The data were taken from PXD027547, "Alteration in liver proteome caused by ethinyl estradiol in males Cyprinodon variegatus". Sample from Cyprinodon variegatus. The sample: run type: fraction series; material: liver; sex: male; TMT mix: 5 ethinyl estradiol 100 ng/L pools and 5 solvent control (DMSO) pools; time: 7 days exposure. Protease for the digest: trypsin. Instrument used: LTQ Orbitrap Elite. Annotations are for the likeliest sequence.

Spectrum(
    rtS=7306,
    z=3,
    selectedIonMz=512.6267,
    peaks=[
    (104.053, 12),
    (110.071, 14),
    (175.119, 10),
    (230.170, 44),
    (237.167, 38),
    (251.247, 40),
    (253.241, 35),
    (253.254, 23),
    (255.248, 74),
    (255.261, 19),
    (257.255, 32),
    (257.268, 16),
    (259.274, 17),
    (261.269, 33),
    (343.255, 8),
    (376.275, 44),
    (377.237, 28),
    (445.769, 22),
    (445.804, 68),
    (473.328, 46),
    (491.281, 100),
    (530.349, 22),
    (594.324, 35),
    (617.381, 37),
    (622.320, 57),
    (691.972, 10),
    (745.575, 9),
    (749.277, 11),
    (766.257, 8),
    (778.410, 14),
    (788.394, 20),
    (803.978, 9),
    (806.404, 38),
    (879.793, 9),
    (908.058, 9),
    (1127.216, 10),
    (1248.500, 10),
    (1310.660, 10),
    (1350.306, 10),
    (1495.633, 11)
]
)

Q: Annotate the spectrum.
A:
- y1, 376.275
- y2, 473.328
- y2 2+, 237.167
- y3, 530.349
- y4, 617.381
- b1, 377.237
- b2, 491.281
- b3, 622.320
- b5, 806.404
- b5-H2O, 788.394
- a3, 594.324
- a5, 778.410
- immonium M, 104.053
- tag ion, 230.170

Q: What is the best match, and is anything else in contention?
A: [TMT6plex]-FNMPSISGPK[TMT6plex]
Certainty: 99%

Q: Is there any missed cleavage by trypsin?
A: None were missed.

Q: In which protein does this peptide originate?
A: AHNAK nucleoprotein (A0A3Q2DG14), residues 326 to 335 (other genes whose proteins hold it: 1).